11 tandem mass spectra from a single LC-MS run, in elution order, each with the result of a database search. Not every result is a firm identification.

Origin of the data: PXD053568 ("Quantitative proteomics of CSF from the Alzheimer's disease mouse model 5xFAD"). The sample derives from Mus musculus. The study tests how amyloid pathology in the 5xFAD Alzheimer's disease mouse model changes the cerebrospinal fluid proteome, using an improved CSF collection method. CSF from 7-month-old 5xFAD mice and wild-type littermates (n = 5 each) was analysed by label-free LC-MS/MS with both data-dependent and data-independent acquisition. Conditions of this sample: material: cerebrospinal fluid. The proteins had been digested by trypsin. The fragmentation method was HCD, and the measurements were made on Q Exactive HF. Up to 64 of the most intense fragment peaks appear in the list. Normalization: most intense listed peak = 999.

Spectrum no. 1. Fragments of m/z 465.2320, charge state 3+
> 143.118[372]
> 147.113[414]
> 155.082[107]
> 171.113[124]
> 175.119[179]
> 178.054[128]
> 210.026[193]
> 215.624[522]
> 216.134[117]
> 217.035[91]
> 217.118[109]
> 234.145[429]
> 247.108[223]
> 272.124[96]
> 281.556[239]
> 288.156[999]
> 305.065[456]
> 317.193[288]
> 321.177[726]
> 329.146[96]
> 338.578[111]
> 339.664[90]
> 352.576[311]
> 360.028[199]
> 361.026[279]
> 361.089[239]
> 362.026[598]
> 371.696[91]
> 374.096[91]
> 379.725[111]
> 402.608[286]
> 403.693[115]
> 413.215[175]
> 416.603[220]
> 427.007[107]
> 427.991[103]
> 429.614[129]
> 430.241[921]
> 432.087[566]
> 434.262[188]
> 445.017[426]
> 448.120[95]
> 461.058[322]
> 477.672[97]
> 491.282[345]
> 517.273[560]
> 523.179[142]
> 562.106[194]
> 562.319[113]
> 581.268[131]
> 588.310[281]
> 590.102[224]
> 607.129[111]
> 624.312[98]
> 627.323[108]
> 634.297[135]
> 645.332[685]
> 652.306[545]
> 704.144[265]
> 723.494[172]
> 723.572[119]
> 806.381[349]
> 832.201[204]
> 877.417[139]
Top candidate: LGTHGDAPGASP[+15.9949]AAR
Conf.: 90%
Labelled peaks:
mz,ion
143.12,a2+
171.11,b2+
175.12,y1+
215.62,y4++
272.12,internal-ASP[+15.9949]
317.19,y3+
329.15,internal-GASP[+15.9949]
371.70,y8++
403.69,b9++
413.22,y4-NH3+
430.24,y4+
517.27,y5+
581.27,b6+
588.31,y6+
624.31,a7+
627.32,y7-H2O+
634.30,b7-H2O+
645.33,y7+
652.31,b7+
806.38,b9+
877.42,b10+

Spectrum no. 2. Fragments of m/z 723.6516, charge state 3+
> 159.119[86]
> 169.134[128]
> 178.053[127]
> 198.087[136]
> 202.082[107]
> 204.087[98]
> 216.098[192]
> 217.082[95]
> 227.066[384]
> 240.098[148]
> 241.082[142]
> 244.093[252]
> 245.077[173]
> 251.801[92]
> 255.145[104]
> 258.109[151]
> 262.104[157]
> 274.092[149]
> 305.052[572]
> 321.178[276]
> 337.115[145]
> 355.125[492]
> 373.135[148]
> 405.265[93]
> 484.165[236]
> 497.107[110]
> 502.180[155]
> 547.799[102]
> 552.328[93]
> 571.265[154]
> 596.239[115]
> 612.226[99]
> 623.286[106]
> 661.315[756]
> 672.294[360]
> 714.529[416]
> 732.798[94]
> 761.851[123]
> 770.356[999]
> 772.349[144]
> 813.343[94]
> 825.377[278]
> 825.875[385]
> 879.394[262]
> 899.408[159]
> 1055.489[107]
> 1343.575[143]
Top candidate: [+27.9949]-ESQEQPVSDSHQQPNESSK
Conf.: 40%
Labelled peaks:
mz,ion
198.09,internal-SQ-H2O
216.10,internal-SQ
217.08,a2+
227.07,b2-H2O+
240.10,internal-QE-H2O
244.09,internal-NE
245.08,b2+
258.11,internal-QE
321.18,y3+
355.13,b3-H2O+
373.14,b3+
484.17,b4-H2O+
502.18,b4+
571.27,y10++
612.23,b5-H2O+
661.32,y6+
672.29,y12++
770.36,y14++
772.35,y7-NH3+
825.38,y15-H2O++
825.88,y15-NH3++
1343.58,y12+

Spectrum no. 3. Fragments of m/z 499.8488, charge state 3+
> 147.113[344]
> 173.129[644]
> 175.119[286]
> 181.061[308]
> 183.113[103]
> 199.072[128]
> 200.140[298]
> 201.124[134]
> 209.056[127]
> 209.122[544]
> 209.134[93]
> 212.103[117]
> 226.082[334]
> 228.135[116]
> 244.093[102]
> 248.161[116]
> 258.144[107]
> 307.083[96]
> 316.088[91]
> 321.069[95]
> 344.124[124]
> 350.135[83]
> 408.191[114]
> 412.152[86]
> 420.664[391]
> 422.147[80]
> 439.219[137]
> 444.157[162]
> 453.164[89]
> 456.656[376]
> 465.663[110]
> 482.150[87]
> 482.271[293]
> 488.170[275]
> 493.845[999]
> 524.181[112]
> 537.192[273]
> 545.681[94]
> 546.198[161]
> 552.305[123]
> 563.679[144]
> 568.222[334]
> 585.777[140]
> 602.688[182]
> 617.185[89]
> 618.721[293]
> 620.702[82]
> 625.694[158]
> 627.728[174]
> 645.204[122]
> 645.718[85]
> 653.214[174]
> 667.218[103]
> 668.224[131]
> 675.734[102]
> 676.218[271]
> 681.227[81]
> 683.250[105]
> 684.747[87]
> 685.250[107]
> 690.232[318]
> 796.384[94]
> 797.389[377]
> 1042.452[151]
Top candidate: ENYGELADC[+57.0215]C[+57.0215]TK and a calcium ion in place of two protons (+37.947 Da), position not fixed by the fragments
Conf.: 90%
Labelled peaks:
mz,ion
147.11,y1+
226.08,b2-H2O+
244.09,b2+
248.16,y2+
408.19,y3+
493.85,parent-H2O+++
537.19,y9-H2O++
546.20,y9++
568.22,y4+
618.72,y10-H2O++
627.73,y10++
683.25,y5+
684.75,y11++
685.25,y11++ isotope

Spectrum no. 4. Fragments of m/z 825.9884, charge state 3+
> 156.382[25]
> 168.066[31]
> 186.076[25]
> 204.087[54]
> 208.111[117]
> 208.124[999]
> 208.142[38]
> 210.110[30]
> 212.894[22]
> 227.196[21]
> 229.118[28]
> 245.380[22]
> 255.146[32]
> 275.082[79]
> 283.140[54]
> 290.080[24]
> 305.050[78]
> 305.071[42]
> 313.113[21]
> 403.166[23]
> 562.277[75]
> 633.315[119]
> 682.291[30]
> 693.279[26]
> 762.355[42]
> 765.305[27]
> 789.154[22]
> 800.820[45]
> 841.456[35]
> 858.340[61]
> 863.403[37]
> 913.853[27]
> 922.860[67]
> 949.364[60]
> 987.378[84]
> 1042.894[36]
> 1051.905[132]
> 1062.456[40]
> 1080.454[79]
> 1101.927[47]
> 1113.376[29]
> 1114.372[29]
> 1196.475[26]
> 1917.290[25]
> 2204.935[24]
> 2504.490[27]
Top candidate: GGC[+57.0215]VEEEDAGSPADGC[+57.0215]TEAGGC[+57.0215]LR with a sodium ion in place of a proton (+21.982 Da) (unlocalised)
Conf.: 90%
Labelled peaks:
mz,ion
275.08,b3+
562.28,y5+
633.32,y6+
693.28,y13++
762.36,y7+
765.31,y15++
800.82,y16++
858.34,y17++
863.40,y8+
913.85,y18-H2O++
922.86,y18++
987.38,y19++
1042.89,y20-H2O++
1051.91,y20++
1062.46,y10-H2O+
1080.45,y10+

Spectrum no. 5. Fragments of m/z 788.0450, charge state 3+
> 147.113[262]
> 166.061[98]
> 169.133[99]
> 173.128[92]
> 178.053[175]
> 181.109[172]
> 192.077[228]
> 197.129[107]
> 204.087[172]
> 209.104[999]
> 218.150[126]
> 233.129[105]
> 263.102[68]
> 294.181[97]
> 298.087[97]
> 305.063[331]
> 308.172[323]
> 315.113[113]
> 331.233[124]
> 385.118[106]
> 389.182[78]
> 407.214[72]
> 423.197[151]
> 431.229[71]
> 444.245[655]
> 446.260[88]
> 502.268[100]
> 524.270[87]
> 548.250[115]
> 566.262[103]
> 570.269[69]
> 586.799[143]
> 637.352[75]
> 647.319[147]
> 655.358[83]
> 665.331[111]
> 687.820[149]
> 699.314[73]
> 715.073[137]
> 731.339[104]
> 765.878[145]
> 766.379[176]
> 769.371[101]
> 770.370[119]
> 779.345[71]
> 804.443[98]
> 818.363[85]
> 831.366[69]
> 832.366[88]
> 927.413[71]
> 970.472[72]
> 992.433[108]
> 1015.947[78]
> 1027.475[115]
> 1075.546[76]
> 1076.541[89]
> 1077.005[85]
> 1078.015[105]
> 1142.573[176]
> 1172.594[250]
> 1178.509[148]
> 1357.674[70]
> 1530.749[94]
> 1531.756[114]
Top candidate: AHVDFSSSPYQGSGHSASLDLAK via the M+1 peak
Conf.: 99%
Labelled peaks:
mz,ion
147.11,y1+
181.11,a2+
209.10,b2+
218.15,y2+
308.17,b3+
331.23,y3+
389.18,internal-PYQ
423.20,b4+
446.26,y4+
570.27,b5+
765.88,y15++
766.38,y15++ isotope
779.35,b15++
804.44,y8+
831.37,b8+
832.37,b8+ isotope
1015.95,b20++
1027.48,y20++
1077.01,y21++
1142.57,y12+
1530.75,y15+
1531.76,y15+ isotope

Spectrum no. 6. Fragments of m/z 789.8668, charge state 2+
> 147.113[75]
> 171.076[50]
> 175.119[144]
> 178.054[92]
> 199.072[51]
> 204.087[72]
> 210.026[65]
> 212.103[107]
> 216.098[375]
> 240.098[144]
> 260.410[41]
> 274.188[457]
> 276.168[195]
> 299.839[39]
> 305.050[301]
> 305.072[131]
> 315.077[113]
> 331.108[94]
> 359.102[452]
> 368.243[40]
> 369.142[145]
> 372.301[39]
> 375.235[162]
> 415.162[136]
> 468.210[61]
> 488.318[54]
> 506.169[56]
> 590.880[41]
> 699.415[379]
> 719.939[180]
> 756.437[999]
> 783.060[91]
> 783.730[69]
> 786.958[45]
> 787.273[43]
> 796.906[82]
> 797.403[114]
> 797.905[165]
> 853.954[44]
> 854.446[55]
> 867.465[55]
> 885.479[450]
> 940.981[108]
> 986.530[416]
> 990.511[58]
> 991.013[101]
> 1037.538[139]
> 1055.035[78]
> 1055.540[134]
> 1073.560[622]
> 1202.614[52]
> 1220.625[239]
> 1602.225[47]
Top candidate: D[-18.0106]TC[+57.0215]FSTEGPNLVTR
Conf.: 65%
Alternative assignments: DT[-18.0106]C[+57.0215]FSTEGPNLVTR - 25%
Same sequence; the site is what is uncertain.
Labelled peaks for the leading candidate:
mz,ion
171.08,a2+
175.12,y1+
199.07,b2+
212.10,internal-PN
276.17,y2+
331.11,a3+
359.10,b3+
375.24,y3+
488.32,y4+
506.17,b4+
699.42,y6+
756.44,y7+
867.47,y8-H2O+
885.48,y8+
986.53,y9+
1055.54,y10-H2O+
1073.56,y10+
1202.61,y11-H2O+
1220.63,y11+

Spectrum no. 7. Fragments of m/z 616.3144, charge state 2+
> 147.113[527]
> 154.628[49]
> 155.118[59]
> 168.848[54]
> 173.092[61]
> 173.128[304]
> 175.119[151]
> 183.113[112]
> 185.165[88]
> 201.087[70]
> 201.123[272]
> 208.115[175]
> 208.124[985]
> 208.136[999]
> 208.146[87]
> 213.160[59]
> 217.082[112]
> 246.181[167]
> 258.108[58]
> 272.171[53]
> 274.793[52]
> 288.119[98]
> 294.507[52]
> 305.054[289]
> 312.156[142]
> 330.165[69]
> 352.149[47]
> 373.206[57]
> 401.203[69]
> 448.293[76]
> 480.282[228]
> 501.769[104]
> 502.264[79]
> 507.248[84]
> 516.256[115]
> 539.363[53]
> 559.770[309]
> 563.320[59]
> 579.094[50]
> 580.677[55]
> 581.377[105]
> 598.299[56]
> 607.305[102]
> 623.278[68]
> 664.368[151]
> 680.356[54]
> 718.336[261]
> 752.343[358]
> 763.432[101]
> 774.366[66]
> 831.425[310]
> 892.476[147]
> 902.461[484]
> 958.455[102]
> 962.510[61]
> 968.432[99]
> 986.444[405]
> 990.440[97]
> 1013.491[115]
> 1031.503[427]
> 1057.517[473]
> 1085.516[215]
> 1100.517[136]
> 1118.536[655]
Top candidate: LSEALTDFSVK + a sodium ion in place of a proton (+21.982 Da) (site open)
Conf.: 90%
Labelled peaks:
mz,ion
147.11,y1+
173.09,internal-EA-CO
173.13,a2+
183.11,b2-H2O+
201.09,internal-EA
201.12,b2+
217.08,internal-SE
246.18,y2+
288.12,internal-SEA
312.16,b3-H2O+
330.17,b3+
352.15,internal-LTD[+21.9819]
373.21,a4+
401.20,b4+
480.28,y4+
507.25,y9-H2O++
516.26,y9++
559.77,y10++
607.31,parent-H2O++
718.34,y6+
752.34,b7+
831.43,y7+
902.46,y8+
958.46,a9+
968.43,b9-H2O+
986.44,b9+
1013.49,y9-H2O+
1031.50,y9+
1057.52,a10+
1085.52,b10+
1100.52,y10-H2O+
1118.54,y10+

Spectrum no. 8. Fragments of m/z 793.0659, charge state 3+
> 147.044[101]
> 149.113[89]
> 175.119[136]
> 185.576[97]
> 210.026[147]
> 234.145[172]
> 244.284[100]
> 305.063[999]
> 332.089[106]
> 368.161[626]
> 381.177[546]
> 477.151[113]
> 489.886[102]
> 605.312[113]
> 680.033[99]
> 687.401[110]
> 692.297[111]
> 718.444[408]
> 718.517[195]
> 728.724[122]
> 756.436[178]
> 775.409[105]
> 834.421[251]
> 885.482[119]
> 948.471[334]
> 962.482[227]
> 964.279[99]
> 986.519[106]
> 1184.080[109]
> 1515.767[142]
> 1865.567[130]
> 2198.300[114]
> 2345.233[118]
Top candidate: FGYLPPADPASGQLQTQEELSK via the M+1 peak
Conf.: 90%
Labelled peaks:
mz,ion
234.15,y2+
368.16,b3+
381.18,internal-PPAD
605.31,y5+
834.42,y7+
948.47,y18++
962.48,y8+
1515.77,y14+

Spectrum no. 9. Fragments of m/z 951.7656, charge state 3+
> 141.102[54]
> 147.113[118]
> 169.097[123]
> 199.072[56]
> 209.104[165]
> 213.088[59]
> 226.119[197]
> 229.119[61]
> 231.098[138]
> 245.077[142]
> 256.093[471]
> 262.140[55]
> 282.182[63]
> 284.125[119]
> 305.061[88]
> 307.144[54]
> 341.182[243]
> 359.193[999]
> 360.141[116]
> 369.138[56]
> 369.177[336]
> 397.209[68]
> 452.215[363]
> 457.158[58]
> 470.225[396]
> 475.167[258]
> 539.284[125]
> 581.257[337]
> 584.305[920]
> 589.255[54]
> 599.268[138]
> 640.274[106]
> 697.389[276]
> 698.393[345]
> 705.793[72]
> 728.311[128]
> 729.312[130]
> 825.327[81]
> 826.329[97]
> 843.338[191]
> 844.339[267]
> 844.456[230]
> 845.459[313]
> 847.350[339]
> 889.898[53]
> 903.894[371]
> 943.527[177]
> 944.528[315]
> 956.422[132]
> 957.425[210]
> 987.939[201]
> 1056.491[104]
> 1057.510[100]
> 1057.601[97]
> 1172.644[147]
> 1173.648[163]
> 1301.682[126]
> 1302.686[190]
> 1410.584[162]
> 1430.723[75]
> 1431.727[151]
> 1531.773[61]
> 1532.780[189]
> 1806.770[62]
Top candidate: AHC[+57.0215]LSEVEHDTMPADLPAIAADFVED
Conf.: 90%
Labelled peaks:
mz,ion
209.10,b2+
245.08,y2-H2O+
369.14,b3+
640.27,b11++
705.79,b12++
847.35,b15++
903.89,b16++
987.94,b18++
1410.58,b12+
1806.77,b16+

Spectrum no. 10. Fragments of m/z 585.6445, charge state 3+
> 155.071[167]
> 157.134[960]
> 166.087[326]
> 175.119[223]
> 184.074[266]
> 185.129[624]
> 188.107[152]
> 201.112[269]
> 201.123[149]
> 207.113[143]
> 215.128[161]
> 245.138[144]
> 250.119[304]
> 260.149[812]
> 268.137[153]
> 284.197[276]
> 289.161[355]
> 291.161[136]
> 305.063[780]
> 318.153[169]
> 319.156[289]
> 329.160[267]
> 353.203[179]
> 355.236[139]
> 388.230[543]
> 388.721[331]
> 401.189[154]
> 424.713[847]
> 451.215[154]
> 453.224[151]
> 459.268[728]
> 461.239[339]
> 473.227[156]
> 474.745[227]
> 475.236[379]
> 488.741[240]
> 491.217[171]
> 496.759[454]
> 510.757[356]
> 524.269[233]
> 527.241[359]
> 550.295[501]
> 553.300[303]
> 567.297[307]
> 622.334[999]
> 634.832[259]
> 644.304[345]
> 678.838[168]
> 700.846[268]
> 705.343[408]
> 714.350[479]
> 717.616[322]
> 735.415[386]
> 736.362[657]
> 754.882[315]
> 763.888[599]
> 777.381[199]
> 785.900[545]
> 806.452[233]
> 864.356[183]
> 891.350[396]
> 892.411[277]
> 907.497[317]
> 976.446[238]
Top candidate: ALVALGAVDTALYAVGGR and a calcium ion in place of two protons (+37.947 Da), position not fixed by the fragments
Conf.: 90%
Labelled peaks:
mz,ion
157.13,a2+
175.12,y1+
185.13,b2+
284.20,b3+
289.16,y3+
355.24,b4+
388.23,y4+
459.27,y5+
524.27,y16+++
622.33,y6+
644.30,y13++
700.85,y14++
735.42,y7+
736.36,y15++
777.38,y16-NH3++
785.90,y16++
806.45,y8+
907.50,y9+

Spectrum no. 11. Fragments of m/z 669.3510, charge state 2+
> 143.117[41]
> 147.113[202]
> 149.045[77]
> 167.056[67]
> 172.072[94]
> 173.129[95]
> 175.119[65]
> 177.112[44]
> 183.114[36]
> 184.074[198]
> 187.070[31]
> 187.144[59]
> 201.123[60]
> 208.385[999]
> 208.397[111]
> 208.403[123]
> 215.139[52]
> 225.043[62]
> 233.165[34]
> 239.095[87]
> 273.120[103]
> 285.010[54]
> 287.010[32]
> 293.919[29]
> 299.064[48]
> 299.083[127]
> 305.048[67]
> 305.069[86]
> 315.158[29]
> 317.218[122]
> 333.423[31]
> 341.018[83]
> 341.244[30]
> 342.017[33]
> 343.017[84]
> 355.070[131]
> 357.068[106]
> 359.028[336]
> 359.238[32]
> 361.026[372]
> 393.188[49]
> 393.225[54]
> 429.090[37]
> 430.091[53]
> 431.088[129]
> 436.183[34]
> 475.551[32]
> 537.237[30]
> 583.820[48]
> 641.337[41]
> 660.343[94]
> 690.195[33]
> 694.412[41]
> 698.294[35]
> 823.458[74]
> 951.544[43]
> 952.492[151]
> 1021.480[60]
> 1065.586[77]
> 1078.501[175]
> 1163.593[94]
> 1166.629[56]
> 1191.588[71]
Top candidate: GNTLEEILEGLK and a sodium ion in place of a proton (+21.982 Da), position not fixed by the fragments
Conf.: 90%
Labelled peaks:
mz,ion
147.11,y1+
172.07,b2+
273.12,b3+
317.22,y3+
583.82,y10++
660.34,parent-H2O++
694.41,y6+
823.46,y7+
952.49,y8+
1021.48,b9+
1065.59,y9+
1078.50,b10+
1163.59,a11+
1166.63,y10+
1191.59,b11+